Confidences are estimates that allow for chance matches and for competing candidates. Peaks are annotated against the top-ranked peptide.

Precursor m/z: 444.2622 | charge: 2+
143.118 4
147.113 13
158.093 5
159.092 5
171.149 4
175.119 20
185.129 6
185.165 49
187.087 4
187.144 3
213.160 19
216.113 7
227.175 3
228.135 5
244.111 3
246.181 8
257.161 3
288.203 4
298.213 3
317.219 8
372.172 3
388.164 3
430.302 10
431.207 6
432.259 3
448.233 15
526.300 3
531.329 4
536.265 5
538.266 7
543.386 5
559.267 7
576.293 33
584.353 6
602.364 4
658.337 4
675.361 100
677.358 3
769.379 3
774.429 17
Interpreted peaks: y(1) +R = 175.119, y(2) +L = 288.203, y(3) +C(cam) = 448.233, y(4) +Q = 576.293, y(5) +V = 675.361, y(6) +V = 774.429, b(2) +LV = 213.160, y(1)-NH3 = 158.093, y(3)-NH3 = 431.207, y(4)-NH3 = 559.267, y(5)-NH3 = 658.337, a(2) = 185.165, int. VQ = 228.135, int. VQC(cam) = 388.164
Matches:
1. LVVQC(cam)LR	secure
Modified residues: carbamidomethylation on C5 | Elemental formula: C38H70N12O10S | Precursor mass error: +4.5 ppm | Intensity explained: 69% | Bonds covered: 6 of 6 | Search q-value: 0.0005 | Precursor neutral mass: 886.510 Da

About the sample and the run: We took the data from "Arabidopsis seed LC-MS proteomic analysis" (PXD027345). The sample was prepared from Arabidopsis thaliana. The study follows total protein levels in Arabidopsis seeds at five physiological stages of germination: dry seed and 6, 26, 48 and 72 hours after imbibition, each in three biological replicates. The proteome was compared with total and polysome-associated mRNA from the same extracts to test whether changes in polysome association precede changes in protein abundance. Sample conditions: strain: Columbia-0; material: germinating seeds; genotype: wild type; extract: total protein, chloroform/methanol precipitation, tryptic digest. The proteins were cleaved with trypsin. Instrument: Q Exactive HF (fragmentation by HCD).